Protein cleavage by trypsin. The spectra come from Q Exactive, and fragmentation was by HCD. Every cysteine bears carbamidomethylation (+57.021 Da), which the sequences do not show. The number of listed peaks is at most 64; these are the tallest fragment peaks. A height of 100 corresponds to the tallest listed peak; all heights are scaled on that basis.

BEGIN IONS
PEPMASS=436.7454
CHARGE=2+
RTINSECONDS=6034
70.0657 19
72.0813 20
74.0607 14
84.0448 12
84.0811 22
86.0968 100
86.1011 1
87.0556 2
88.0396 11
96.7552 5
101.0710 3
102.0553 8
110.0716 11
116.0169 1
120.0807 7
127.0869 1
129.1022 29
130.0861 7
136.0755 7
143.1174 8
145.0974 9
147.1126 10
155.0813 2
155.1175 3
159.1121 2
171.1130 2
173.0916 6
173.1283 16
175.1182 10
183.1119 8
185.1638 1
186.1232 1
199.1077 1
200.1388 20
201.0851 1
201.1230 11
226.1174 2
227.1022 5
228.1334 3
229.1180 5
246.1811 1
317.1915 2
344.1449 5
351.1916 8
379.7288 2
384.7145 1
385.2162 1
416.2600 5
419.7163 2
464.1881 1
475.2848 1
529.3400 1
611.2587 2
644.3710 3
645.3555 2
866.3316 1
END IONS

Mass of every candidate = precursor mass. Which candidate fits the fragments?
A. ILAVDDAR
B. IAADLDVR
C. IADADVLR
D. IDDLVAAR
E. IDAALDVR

Option D.

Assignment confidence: 98%
Peak assignments: [(175.12, "y1"), (317.19, "y3"), (416.26, "y4"), (529.34, "y5"), (644.37, "y6"), (229.12, "b2"), (344.14, "b3"), (201.12, "a2"), (72.08, "imm. V"), (86.10, "imm. L/I"), (88.04, "imm. D")]